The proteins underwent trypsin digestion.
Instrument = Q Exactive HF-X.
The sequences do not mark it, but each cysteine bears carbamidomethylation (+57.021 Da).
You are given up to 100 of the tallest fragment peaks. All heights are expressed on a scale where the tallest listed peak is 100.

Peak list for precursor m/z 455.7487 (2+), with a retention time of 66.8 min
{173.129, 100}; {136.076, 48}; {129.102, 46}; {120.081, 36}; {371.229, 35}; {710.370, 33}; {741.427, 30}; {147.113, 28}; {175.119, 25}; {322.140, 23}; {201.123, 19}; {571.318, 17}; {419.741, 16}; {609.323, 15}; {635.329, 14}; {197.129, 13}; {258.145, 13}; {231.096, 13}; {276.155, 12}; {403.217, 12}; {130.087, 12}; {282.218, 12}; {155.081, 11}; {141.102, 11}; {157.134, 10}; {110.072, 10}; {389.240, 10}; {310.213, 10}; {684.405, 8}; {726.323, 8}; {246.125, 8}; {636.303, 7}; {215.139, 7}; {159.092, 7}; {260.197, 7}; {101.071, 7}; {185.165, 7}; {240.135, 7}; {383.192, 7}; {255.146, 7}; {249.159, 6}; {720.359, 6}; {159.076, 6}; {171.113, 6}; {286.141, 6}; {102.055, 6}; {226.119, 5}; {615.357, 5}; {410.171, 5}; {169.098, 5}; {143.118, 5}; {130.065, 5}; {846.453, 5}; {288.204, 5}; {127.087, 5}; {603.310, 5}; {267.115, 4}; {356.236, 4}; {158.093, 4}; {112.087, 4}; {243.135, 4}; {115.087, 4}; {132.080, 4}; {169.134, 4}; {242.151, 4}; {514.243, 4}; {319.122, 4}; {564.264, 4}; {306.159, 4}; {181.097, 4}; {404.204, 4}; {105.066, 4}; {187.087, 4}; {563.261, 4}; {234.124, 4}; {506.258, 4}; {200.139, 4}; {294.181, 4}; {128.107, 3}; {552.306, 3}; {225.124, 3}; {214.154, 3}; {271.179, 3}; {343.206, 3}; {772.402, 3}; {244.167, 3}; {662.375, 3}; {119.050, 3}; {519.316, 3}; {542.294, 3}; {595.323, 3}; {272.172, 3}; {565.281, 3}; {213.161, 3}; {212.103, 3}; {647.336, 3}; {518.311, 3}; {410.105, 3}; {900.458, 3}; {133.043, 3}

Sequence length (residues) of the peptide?
8 residues long.

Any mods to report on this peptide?
None to report.

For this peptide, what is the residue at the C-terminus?
Residue: lysine (K).

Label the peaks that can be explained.
147.113 -> y1 +K, 276.155 -> y2 +E, 389.240 -> y3 +L, 552.306 -> y4 +Y, 609.323 -> y5 +G, 710.370 -> y6 +T, 201.123 -> b2 +SL, 129.102 -> y1-H2O, 130.087 -> y1-NH3, 258.145 -> y2-H2O, 371.229 -> y3-H2O, 173.129 -> a2, 322.140 -> TGY internal, 102.055 -> E immonium, 136.076 -> Y immonium

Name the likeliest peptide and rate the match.
#1 SLTGYLEK 99%

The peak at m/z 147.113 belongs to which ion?
The peak at m/z 147.113 belongs to y1, i.e. the last residue (K), charge 1+.

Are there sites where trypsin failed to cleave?
No.